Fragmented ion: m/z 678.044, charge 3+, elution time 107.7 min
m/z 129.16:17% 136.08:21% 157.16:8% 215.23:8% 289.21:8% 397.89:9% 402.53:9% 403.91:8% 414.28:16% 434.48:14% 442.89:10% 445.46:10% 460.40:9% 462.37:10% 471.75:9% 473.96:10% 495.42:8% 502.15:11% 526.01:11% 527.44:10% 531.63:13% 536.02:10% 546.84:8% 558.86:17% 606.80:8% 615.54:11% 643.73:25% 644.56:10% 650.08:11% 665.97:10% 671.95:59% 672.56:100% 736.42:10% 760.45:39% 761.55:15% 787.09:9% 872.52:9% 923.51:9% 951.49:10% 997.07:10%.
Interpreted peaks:
m/z 129.16: a1 or y1-H2O
m/z 136.08: imm. Y
m/z 157.16: b1
m/z 414.28: b4
m/z 462.37: y7(2+)
m/z 527.44: b5
m/z 671.95: p-H2O(3+)
m/z 760.45: y6
m/z 761.55: y6 M+1
m/z 923.51: y7
Candidate: [Carbamyl]-LTGVIDKLLIYPEQMQK (outside chance)
Precursor neutral mass: 2031.110 Da

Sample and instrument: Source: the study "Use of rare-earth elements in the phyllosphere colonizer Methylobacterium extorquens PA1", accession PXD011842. Source species: Methylorubrum extorquens PA1. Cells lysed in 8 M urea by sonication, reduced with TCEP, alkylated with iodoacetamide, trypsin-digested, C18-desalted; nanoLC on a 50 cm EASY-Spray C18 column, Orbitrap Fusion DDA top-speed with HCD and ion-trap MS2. The proteins underwent trypsin digestion. Fragmentation by HCD; spectra measured on Orbitrap Fusion. MS2 resolution: low (0.5 m/z tolerance).